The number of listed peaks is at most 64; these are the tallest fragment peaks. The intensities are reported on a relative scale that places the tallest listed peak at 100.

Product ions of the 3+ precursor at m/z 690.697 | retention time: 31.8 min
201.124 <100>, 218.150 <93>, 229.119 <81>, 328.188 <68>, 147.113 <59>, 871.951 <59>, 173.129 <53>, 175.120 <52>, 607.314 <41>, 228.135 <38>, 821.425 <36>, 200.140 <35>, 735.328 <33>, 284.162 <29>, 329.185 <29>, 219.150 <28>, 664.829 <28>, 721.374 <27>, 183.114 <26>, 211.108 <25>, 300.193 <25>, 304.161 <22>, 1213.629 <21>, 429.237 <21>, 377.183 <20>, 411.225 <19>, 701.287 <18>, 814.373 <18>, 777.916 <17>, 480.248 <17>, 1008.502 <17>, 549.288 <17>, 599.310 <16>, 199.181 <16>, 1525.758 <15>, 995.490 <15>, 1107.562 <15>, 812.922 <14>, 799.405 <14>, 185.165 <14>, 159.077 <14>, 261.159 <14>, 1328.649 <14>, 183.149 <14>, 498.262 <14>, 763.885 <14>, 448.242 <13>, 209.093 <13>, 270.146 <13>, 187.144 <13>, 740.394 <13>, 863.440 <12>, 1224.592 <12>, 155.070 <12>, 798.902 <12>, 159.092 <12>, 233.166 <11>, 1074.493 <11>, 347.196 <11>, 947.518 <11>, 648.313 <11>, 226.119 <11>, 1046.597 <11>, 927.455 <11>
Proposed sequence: [Formyl]-SLVTSLLDHERIETTEAK
Certainty: very likely
Modified residues: formylation on the N-terminus
Calculated monoisotopic mass: 2069.0641 Da
Bond coverage: 13 of 17
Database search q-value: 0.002
Protein: Large ribosomal subunit protein bL17 (rplQ, A0A0K2GAN0)
Protein positions: 23-40
Organism: Nitrospira moscoviensis
Measured neutral mass: 2069.069 Da
Residues the ladder does not order: S1-L2, H9-E10, R11-E13
Fragment matches: y1+ at 147.113, y2+ at 218.150, y3+ at 347.196, y4+ at 448.242, y5+ at 549.288, y8+ at 947.518, y10+ at 1213.629, y10++ at 607.314, y11+ at 1328.649, y11++ at 664.829, y12++ at 721.374, y13++ at 777.916, y14++ at 821.425, y15++ at 871.951, b2+ at 229.119, b3+ at 328.188, b4+ at 429.237, y2-H2O+ at 200.140, y3-H2O+ at 329.185, y14-NH3++ at 812.922, y15-NH3++ at 863.440, b2-H2O+ at 211.108, b4-H2O+ at 411.225, b5-H2O+ at 498.262, a2+ at 201.124, a3+ at 300.193

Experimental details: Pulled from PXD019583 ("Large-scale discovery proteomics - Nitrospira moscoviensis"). organism=Nitrospira moscoviensis. Experimental condition: strain: M-1; genome: NZ_CP011801.1; material: cells; medium: NOB mineral salts medium with nitrite; setting: membrane bioreactor, steady state; extract: membrane protein fraction (DDM solubilised). Proteins were cut into peptides with trypsin. Analysis was carried out on Q Exactive.